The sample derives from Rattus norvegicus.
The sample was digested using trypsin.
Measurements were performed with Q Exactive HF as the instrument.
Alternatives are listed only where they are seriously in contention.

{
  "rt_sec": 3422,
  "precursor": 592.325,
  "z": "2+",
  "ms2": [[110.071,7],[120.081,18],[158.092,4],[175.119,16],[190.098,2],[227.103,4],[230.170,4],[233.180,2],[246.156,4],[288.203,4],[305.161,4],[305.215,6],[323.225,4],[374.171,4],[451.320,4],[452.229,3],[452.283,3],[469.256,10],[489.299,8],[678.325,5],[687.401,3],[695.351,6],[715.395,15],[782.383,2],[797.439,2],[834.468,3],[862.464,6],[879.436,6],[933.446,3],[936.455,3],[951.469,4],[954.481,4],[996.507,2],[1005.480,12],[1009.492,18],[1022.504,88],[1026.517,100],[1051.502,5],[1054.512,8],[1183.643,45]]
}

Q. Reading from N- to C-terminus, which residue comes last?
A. R (arginine).

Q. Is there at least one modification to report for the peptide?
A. Yes. Modification entry: a TMTpro tag on the N-terminus.

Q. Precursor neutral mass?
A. Neutral mass = 2 × (m/z − 1.00728) = 1182.635 Da.

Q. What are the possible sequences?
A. [TMTpro]-PSPEFFR
Reliability: 99%

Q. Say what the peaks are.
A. 175.119 -> y1 +R; 469.256 -> y3 +FF; 695.351 -> y5 +PE; 782.383 -> y6 +S; 489.299 -> b2 +[TMTpro]-PS; 715.395 -> b4 +PE; 862.464 -> b5 +F; 158.092 -> y1-NH3; 305.161 -> y2-NH3; 452.229 -> y3-NH3; 678.325 -> y5-NH3; 687.401 -> a4; 834.468 -> a5; 1183.643 -> p; 374.171 -> int PEF; 120.081 -> F immonium; 305.215 -> intact tag

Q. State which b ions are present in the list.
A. b2, b4 and b5.